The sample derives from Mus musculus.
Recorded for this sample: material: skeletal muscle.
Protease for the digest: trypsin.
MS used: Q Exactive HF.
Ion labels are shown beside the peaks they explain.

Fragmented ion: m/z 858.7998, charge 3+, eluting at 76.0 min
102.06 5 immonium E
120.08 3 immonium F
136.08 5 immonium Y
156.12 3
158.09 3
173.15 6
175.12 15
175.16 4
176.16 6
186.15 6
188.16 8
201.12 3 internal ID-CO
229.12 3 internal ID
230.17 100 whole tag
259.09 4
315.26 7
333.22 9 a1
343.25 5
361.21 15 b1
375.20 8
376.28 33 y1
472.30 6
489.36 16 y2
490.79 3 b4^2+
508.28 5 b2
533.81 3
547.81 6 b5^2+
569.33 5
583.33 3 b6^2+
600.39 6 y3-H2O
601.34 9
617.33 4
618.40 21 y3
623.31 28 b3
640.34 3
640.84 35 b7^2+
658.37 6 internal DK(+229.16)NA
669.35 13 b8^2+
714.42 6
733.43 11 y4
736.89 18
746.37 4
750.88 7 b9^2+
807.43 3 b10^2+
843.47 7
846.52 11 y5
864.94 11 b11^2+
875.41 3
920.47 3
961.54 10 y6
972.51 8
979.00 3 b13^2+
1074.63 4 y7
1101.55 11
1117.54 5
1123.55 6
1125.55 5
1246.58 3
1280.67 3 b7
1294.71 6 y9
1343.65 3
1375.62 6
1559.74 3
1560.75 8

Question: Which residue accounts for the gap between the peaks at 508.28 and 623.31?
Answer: The observed gap, 115.03, agrees with the residue mass of aspartate (D), 115.03.

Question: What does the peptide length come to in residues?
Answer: 16 residues.

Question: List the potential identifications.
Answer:
1. (+229.16)-MFDK(+229.16)NADGYIDLDELK(+229.16) (99%)
Probable co-eluting peptide: (+229.16)-IEELEEEIEAER, charge 2, m/z 859.44; its peaks: y1 175.12, y3 375.20, b2 472.30, b3 601.34, y5 617.33, b4 714.42, y6 746.37, b5 843.47, y7 875.41, b6 972.51, b7 1101.55, y9 1117.54, y10 1246.58, y11 1375.62